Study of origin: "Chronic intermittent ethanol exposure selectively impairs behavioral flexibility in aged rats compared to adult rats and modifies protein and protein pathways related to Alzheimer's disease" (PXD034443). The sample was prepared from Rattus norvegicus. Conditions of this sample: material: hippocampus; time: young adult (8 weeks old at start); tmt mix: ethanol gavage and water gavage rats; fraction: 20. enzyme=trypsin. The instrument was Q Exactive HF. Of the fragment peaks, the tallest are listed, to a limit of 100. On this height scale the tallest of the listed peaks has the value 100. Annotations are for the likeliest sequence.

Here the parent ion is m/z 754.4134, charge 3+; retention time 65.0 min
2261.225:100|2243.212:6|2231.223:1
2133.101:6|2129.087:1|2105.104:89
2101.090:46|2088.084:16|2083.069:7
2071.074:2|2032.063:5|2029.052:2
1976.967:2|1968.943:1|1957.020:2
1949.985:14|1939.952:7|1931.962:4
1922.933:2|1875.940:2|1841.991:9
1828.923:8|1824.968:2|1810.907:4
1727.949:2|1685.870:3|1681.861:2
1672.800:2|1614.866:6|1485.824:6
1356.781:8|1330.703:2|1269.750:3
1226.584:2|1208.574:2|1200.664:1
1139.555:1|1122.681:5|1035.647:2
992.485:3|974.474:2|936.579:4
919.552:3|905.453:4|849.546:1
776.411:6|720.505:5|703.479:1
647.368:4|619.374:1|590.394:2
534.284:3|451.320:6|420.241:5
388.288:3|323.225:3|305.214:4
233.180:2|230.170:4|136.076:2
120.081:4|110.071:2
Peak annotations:
imm F	120.081
cleaved tag	305.214
b(1)	420.241
y(1)	451.320
b(2)	534.284
y(2)-NH3	590.394
a(3)	619.374
b(3)	647.368
y(3)-NH3	703.479
y(3)	720.505
b(4)	776.411
y(4)	849.546
b(5)	905.453
y(5)-NH3	919.552
y(5)	936.579
b(6)-H2O	974.474
b(6)	992.485
y(6)	1035.647
y(7)	1122.681
b(7)	1139.555
b(8)-H2O	1208.574
b(8)	1226.584
y(8)	1269.750
y(9)	1356.781
y(10)	1485.824
y(11)	1614.866
y(12)	1727.949
b(13)	1810.907
y(13)-NH3	1824.968
y(13)	1841.991
p	2261.225
Top candidate: (+304.21)-DNLEESFSVSELRK(+304.21)
Conf.: confident
PTMs: a TMTpro tag on the N-terminus and a TMTpro tag on K14 | Share of listed intensity explained: 45% | Bonds covered: 12 of 13 | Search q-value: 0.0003 | From protein: Endoribonuclease LACTB2 (Lactb2, Q561R9) | Taxon: Rattus norvegicus